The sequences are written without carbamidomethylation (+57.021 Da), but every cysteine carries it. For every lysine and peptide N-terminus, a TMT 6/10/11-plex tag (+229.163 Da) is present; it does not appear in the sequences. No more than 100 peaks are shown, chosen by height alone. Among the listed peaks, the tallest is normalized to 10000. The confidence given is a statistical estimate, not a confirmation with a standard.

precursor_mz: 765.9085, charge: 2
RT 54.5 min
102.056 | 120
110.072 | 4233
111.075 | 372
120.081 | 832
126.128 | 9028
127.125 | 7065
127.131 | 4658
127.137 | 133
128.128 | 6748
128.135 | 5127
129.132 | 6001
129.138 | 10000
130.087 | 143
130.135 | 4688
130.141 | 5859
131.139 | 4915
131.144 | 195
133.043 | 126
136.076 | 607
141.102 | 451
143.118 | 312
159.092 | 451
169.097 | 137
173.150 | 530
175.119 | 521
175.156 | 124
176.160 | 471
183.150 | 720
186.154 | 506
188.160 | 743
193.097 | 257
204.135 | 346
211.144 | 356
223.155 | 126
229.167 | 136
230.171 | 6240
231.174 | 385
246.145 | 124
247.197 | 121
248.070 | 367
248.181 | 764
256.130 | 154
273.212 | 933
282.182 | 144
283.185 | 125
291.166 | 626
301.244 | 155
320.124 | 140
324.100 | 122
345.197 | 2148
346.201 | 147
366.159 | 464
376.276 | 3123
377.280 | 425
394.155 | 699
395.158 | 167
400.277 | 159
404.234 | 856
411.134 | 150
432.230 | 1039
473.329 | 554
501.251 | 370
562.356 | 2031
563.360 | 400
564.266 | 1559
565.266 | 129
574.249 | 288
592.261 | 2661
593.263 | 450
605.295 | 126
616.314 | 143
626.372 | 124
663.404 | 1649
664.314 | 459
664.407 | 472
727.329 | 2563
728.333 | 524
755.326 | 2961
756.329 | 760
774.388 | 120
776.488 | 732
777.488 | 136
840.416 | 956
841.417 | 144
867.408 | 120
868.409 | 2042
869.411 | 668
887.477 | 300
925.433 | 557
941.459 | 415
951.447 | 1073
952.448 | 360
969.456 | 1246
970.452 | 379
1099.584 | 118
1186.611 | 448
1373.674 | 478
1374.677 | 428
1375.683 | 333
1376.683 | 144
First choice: DSCYLTWK
Estimated confidence: 99%
Other possibilities: none
PTMs: only the fixed ones
Molecular formula: C64[13C]8H109N13[15N]2O19S
Share of listed intensity explained: 84%
Bond coverage: 7 of 7
Organism: Mus musculus
Measured neutral mass: 1529.802 Da
Ions assigned: 126.128 = reporter ion; 127.125 = reporter ion; 127.131 = reporter ion; 127.137 = reporter ion; 128.128 = reporter ion; 128.135 = reporter ion; 129.132 = reporter ion; 129.138 = reporter ion; 130.135 = reporter ion; 130.141 = reporter ion; 131.139 = reporter ion; 131.144 = reporter ion; 133.043 = imm C(cam); 136.076 = imm Y; 159.092 = imm W; 230.171 = tag ion; 231.174 = tag ion isotope; 248.070 = int SC; 324.100 = int CY; 345.197 = b1; 346.201 = b1 isotope; 376.276 = y1; 377.280 = y1 isotope; 404.234 = a2; 411.134 = int SCY; 432.230 = b2; 562.356 = y2; 563.360 = y2 isotope; 564.266 = a3; 565.266 = a3 isotope; 574.249 = b3-H2O; 592.261 = b3; 593.263 = b3 isotope; 663.404 = y3; 664.407 = y3 isotope; 727.329 = a4; 728.333 = a4 isotope; 755.326 = b4; 756.329 = b4 isotope; 776.488 = y4; 777.488 = y4 isotope; 840.416 = a5; 841.417 = a5 isotope; 868.409 = b5; 869.411 = b5 isotope; 941.459 = a6; 951.447 = b6-H2O; 952.448 = b6-H2O isotope; 969.456 = b6; 970.452 = b6 isotope; 1099.584 = y6; 1186.611 = y7

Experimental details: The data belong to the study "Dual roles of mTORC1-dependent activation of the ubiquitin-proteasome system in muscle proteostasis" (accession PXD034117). Sample species: Mus musculus. Proteins were cut into peptides with trypsin. Measured on Q Exactive HF.